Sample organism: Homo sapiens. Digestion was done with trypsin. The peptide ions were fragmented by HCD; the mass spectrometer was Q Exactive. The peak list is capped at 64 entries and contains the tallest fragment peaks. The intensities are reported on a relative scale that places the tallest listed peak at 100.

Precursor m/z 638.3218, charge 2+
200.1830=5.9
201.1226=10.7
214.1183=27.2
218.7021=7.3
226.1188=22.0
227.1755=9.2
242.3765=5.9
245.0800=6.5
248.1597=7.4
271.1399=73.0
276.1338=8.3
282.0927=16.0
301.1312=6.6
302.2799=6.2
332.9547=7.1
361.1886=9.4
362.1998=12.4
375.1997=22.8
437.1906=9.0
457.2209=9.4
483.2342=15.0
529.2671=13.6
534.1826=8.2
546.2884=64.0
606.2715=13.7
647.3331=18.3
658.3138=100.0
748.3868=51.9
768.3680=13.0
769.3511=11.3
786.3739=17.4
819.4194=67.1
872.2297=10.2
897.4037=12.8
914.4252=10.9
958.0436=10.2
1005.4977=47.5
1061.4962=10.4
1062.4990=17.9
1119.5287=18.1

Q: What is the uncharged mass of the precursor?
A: 1274.629 Da, where the mass equals 2 times (m/z − 1.00728).

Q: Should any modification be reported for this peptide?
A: Yes, it is modified: carbamidomethylation on the N-terminus.

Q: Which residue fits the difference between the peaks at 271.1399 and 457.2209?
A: Gap of 186.0810 observed, consistent with residue mass 186.0793 for tryptophan (W).

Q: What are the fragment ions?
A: 271.1399 = b_2; 301.1312 = int. NW; 362.1998 = y_3; 457.2209 = b_3; 529.2671 = y_5-NH3; 546.2884 = y_5; 647.3331 = y_6; 748.3868 = y_7; 819.4194 = y_8; 897.4037 = b_8-NH3; 914.4252 = b_8; 1005.4977 = y_9; 1119.5287 = y_10

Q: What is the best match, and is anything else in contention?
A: [Carbamidomethyl]-VNWATTPSSQK
Certainty: 85%

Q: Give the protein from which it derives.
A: Cytotoxic granule associated RNA binding protein TIA1 (TIA1, P31483), residues 78 to 88; it is shared, with other genes numbering 1.

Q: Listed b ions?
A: b2, b3 and b8.

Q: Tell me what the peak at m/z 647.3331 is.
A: The ion y_6 gives the peak at m/z 647.3331; it corresponds to the last 6 residues (TPSSQK), charge 1+.

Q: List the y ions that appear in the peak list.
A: y3, y5, y6, y7, y8, y9 and y10.